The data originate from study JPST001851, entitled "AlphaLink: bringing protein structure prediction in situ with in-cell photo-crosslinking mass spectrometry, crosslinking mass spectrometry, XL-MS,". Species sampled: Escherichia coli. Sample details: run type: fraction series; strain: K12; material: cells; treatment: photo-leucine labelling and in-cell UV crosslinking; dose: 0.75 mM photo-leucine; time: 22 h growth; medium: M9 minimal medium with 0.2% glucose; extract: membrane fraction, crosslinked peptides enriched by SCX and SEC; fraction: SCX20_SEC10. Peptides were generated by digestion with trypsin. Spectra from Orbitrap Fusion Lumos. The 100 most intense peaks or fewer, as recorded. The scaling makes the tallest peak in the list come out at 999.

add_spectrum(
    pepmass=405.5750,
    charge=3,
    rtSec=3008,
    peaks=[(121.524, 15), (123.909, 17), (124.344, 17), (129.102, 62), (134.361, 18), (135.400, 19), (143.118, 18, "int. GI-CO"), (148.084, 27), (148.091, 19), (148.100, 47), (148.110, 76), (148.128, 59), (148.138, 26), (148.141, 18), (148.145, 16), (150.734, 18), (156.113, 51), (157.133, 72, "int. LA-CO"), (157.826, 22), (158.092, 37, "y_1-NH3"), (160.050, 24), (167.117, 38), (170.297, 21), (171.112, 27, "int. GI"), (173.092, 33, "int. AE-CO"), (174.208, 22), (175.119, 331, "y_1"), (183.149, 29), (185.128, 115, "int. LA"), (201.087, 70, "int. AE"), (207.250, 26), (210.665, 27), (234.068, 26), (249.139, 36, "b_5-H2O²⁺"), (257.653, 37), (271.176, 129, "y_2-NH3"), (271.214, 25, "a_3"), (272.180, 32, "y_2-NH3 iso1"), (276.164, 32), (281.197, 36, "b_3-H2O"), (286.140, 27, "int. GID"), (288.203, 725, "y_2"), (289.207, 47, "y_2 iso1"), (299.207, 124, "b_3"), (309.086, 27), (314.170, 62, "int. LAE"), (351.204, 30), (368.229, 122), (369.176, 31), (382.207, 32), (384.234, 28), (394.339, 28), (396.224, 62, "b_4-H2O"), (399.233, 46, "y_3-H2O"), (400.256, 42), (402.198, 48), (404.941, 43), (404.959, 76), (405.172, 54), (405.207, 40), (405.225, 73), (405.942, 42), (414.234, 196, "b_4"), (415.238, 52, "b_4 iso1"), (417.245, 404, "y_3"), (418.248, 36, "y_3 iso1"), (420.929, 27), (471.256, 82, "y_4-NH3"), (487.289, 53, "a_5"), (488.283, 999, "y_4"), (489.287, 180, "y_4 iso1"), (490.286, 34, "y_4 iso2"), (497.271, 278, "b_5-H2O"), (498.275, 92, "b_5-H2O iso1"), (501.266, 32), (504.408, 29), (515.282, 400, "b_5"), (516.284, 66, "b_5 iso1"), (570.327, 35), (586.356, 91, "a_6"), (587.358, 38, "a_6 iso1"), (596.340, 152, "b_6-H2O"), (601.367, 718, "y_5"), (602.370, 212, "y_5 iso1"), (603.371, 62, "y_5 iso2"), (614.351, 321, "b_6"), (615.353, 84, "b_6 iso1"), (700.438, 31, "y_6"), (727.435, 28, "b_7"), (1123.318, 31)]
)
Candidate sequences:
1. KGIDTVLAELR [99%]
Mods: none; Chemical formula: C53H95N15O17; Calculated monoisotopic mass: 1213.7030 Da; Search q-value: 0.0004; Taxon: Escherichia coli